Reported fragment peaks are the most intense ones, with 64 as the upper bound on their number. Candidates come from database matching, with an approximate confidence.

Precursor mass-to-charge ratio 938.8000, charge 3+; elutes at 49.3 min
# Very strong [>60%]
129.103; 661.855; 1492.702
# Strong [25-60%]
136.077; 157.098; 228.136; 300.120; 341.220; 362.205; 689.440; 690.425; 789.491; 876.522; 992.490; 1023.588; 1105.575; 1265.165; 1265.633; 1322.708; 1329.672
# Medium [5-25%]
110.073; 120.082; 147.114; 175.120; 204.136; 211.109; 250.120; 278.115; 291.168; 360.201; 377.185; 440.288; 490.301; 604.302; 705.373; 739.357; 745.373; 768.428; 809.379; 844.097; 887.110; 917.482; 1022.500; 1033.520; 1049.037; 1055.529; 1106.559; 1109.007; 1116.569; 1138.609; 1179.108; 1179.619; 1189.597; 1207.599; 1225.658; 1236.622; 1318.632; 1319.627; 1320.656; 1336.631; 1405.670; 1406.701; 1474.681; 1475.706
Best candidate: GVEGDFLIRDSESSPSDFSVSLKASGK - almost certain
Monoisotopic mass: 2813.3719 Da | Share of listed intensity explained: 59% | Cleavages seen: 21 of 26 | Organism: Homo sapiens | Observed mass: 2813.378 Da | Order not fixed by the main ion series: G1-V2, E3-G4, R9-S11, S21-L22
Explained peaks:
imm. F: 120.082
a_2: 129.103
y_1: 147.114
b_2: 157.098
y_2: 204.136
y_3: 291.168
internal-PSD: 300.120
y_4: 362.205
y_5: 490.301
y_13(2+): 661.855
y_7: 690.425
y_14(2+): 705.373
y_8: 789.491
y_9: 876.522
y_19(2+): 992.490
y_10: 1023.588
y_20(2+): 1049.037
y_21(2+): 1105.575
y_11: 1138.609
y_22(2+): 1179.108
y_22(2+) 13C: 1179.619
b_11: 1189.597
y_12: 1225.658
y_23(2+): 1236.622
b_12: 1318.632
y_25-18(2+): 1320.656
y_13: 1322.708
y_25(2+): 1329.672
b_13: 1405.670
b_14-18: 1474.681
b_14: 1492.702

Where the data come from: The origin of the sample is Homo sapiens. For digestion, trypsin was used. MS2 fragmentation method: HCD.